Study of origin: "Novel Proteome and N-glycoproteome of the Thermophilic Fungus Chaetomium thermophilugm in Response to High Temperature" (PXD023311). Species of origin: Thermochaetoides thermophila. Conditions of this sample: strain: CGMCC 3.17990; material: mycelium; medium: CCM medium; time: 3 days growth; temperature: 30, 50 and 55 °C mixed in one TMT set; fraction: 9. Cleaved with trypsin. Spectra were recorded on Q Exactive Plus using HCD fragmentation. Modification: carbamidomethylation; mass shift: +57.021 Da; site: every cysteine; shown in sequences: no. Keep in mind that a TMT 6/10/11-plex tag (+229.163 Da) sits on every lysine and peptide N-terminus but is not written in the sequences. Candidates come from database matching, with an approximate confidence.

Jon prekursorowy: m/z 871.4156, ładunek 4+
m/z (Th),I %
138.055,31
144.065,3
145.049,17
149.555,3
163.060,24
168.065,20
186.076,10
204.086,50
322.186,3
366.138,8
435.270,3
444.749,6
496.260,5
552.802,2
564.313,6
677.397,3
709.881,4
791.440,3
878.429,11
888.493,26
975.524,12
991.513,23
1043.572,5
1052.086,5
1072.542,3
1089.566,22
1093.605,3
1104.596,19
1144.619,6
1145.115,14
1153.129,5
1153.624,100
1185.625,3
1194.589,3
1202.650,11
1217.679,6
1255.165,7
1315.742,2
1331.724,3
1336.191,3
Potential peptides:
- N[Glycan:HexNAc2Hex6]TTELILNSPNIEIFR as its M+1 isotope, probability 90%
Elemental formula: C143[13C]4H242N25[15N]O69 | Bonds covered: 10 of 15 | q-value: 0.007 | Organism: Chaetomium thermophilum | Measured neutral mass: 3481.633 Da (M+1 peak) | Order not shown by the fragments: N1-L5, F15-R16
Fragment matches: oxonium HexNAc fragment (138.06), oxonium HexNAc fragment (144.07), oxonium HexNAc-2H2O (168.07), oxonium HexNAc-H2O (186.08), oxonium HexNAc (204.09), y2 (322.19), oxonium HexHexNAc (366.14), y3 (435.27), y7(2+) (444.75), y4 (564.31), y5 (677.40), y6 (791.44), y7 (888.49), y8 (975.52), Y0(2+) (1052.09), y9-NH3 (1072.54), y9 (1089.57), Y1(2+) (1153.62), y10-NH3 (1185.63), y10 (1202.65), Y2(2+) (1255.17), y11 (1315.74), Y3(2+) (1336.19)